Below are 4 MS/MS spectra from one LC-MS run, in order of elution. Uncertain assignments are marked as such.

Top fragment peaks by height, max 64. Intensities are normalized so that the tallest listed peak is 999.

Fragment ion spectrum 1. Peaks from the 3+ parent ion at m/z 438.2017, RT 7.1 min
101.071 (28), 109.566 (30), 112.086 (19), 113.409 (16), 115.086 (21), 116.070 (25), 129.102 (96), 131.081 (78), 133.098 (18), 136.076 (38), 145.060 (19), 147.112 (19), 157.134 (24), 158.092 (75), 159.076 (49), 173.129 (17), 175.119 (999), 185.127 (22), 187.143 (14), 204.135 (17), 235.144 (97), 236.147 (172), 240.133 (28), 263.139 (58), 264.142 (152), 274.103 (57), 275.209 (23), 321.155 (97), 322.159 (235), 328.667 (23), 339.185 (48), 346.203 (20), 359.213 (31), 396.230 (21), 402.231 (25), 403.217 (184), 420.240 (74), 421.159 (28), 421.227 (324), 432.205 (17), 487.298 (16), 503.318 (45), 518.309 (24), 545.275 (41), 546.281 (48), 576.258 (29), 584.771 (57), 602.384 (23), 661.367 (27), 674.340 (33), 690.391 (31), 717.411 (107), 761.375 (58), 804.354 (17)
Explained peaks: no assignments
Putative peptide: none found

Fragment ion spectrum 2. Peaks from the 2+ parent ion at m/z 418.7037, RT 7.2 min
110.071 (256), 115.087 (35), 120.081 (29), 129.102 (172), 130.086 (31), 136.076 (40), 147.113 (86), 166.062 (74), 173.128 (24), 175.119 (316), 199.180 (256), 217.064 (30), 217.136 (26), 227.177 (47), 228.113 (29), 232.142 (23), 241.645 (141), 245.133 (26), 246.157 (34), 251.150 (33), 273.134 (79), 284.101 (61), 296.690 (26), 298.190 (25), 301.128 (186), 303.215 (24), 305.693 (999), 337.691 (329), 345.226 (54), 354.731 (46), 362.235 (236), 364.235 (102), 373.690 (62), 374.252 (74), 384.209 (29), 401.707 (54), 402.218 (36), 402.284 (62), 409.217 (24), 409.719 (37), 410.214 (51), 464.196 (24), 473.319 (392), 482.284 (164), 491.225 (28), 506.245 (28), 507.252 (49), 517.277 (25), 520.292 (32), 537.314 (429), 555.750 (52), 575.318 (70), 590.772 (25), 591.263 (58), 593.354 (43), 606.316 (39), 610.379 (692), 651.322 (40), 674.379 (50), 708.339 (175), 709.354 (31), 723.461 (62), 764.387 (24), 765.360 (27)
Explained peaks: no assignments
Putative peptide: unassigned
Some peaks fit a peptide that may have been co-isolated: IIHAVRK/2 at m/z 418.78, with 147.113 -> y1, 227.177 -> b2, 303.215 -> y2, 364.235 -> b3, 402.284 -> y3, 473.319 -> y4, 610.379 -> y5, 723.461 -> y6

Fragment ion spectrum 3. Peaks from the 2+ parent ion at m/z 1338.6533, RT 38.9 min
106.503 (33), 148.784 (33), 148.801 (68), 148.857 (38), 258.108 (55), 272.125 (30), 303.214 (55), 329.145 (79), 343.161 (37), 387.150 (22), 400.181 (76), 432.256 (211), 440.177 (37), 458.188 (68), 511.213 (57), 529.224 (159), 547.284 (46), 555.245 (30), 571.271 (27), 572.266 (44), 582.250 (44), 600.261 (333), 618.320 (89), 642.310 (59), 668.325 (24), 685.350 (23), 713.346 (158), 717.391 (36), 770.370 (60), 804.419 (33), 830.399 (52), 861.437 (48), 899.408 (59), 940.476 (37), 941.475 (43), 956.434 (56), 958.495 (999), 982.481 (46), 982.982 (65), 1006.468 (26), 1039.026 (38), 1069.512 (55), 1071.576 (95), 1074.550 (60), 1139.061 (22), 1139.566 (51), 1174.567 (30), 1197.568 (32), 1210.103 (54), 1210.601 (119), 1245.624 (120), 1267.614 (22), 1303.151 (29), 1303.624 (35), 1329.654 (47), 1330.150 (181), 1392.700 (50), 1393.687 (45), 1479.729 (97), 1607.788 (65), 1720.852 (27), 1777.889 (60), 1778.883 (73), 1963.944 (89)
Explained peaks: 303.214 -> y2, 432.256 -> y3, 1039.026 -> y17^2, 1074.550 -> y18^2, 272.125 -> b3, 529.224 -> b5, 600.261 -> b6, 511.213 -> b5-18, 582.250 -> b6-18, 572.266 -> a6, 1329.654 -> prec-18^2, 1330.150 -> prec-17^2, 258.108 -> AGE internal, 329.145 -> EQA internal, 400.181 -> EQAA internal
Putative peptide: GDVEQAAGEYLIRDHGKEEFERK
ID confidence: 60%
Next best: something else 40%

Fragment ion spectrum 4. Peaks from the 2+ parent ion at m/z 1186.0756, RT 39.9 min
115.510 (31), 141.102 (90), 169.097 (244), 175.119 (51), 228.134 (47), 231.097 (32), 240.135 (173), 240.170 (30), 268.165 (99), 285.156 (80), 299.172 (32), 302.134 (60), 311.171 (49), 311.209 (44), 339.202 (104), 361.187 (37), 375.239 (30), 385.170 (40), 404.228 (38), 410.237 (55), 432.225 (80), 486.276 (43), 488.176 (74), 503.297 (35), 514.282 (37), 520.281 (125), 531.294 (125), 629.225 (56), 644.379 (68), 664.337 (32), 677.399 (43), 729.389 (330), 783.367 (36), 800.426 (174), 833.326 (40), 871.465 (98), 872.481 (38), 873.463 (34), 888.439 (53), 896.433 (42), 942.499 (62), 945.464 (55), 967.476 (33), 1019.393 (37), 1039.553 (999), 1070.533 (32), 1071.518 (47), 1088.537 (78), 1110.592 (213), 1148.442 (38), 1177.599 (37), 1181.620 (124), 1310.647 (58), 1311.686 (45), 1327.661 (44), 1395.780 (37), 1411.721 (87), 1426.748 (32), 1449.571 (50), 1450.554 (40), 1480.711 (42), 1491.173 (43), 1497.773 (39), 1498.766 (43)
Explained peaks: no assignments
Putative peptide: not identified

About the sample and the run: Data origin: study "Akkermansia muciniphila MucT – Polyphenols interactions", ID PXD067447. The sample derives from Akkermansia muciniphila ATCC BAA-835. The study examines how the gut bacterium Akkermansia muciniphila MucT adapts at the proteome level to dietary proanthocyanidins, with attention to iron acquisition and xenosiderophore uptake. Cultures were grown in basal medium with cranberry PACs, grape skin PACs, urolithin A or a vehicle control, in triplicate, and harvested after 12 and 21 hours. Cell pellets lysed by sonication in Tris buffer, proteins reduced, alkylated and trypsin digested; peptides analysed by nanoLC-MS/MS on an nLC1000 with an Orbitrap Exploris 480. Digestion of the proteins employed trypsin. Fragment spectra were generated by HCD and measured on Orbitrap Exploris 480.